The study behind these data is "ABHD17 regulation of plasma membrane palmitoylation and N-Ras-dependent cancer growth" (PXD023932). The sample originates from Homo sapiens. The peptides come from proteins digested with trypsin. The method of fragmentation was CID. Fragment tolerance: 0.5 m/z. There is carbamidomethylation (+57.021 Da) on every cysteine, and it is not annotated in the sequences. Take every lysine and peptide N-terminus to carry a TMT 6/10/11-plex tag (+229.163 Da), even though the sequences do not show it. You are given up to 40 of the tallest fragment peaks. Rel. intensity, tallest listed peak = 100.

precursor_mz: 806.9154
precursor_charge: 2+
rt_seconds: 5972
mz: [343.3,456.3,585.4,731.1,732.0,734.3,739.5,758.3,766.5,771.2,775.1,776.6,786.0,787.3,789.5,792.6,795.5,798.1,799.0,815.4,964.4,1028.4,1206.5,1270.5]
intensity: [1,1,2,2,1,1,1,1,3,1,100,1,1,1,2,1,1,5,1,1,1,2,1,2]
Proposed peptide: LLETESFQM(+15.99)NR
ID confidence: strong
PTMs: oxidation on M9 | Calculated monoisotopic mass: 1611.8129 Da | Explained intensity: 4% | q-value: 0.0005 | Measured neutral mass: 1611.816 Da | Residues the ladder does not order: T4-E5, S6-R11
Ions assigned: b1 = 343.3; b2 = 456.3; b3 = 585.4; b5 = 815.4